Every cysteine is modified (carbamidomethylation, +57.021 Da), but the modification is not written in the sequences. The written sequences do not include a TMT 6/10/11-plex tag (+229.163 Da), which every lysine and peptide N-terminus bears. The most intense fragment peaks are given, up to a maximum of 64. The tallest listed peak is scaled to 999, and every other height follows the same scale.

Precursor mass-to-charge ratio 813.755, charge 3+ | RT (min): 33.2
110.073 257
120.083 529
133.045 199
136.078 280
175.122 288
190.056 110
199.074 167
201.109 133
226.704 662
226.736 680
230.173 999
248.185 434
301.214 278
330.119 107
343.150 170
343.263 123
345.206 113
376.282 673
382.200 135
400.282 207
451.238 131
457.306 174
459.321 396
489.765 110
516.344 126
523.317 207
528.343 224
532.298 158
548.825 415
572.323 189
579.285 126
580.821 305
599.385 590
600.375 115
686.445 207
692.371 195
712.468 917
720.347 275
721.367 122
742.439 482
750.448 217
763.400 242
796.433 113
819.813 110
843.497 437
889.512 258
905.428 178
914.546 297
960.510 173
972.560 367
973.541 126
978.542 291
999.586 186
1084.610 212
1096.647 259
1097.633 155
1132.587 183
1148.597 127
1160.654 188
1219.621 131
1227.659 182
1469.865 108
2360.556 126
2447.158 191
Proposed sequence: M[Oxidation]SDLAQSLGMPPGLSEGM[Oxidation]K
Confidence: 0.90
Alternatives: none close
Modified residues: oxidation on M1 and oxidation on M18; Elemental formula: C97[13C]8H177N23[15N]2O34S3; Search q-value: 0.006; Protein: Nucleoid-associated protein At2g24020, chloroplastic (STIC2, O82230); Location: 164-182; Protein's organism: Arabidopsis thaliana
Annotation: {"tag ion": 230.173, "y1": 376.282, "y9-CH4SO 2+": 548.825, "y2-CH4SO": 459.321, "y9 2+": 580.821, "y9-CH4SO": 1096.647, "b5": 763.400, "b9-CH4SO": 1084.610, "y2": 523.317, "b4": 692.371, "y9-NH3 2+": 572.323, "y9": 1160.654, "y8-CH4SO": 999.586, "b7-H2O": 960.510, "y8 2+": 532.298, "y9-CH4SO isotope": 1097.633, "b9": 1148.597, "b3": 579.285, "y3-CH4SO": 516.344, "y5": 796.433}
Probable second peptide in the scan: VQAALMECSENPMNIM[Oxidation]K, 3+, precursor 814.09. Ions: b2 457.306, b3 528.343, b4 599.385, b5 712.468, y4 750.448, b7 972.560, y6 978.542, b8 1132.587, b9 1219.621

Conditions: The analysed material came from Arabidopsis thaliana. Experimental condition: material: whole seedlings. The proteins were cleaved with trypsin. These are HCD spectra acquired on Q Exactive.